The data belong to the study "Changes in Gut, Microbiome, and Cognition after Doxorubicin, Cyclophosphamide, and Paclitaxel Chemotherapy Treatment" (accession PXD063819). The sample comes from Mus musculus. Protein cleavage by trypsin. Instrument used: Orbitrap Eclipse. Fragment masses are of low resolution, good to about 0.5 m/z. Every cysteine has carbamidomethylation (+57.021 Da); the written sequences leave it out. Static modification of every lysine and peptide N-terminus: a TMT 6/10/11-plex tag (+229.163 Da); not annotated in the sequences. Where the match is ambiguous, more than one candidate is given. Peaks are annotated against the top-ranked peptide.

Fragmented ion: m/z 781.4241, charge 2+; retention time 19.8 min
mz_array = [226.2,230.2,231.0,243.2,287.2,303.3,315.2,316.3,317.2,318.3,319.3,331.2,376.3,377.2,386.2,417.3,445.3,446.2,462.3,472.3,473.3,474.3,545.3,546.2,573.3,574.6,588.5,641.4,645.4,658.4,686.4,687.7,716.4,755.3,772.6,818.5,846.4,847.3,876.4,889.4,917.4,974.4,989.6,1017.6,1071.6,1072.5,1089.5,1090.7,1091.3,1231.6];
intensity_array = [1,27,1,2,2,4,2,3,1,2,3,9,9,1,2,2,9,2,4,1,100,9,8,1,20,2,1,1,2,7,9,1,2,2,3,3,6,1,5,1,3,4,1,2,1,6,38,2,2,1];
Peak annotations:
y1: 376.3
y2: 473.3
y4: 645.4
y6: 876.4
b1: 331.2
b2: 445.3
b3: 573.3
b4: 686.4
b5: 846.4
b6: 917.4
b7: 974.4
b8: 1089.5
b8-NH3: 1072.5
a1: 303.3
a3: 545.3
a4: 658.4
a5: 818.5
prec-H2O++: 772.6
y1 iso1: 377.2
b2 iso1: 446.2
y2 iso1: 474.3
b5 iso1: 847.3
b8 iso1: 1090.7
Suggested sequence: TNQICAGDPK
Assignment confidence: near certain
Modifications: only the fixed ones; Chemical formula: C60[13C]8H114N16[15N]2O21S; Theoretical neutral mass: 1560.8336 Da; Matched intensity: 78%; Backbone bonds with an ion: 9 of 9; Protein's organism: Mus musculus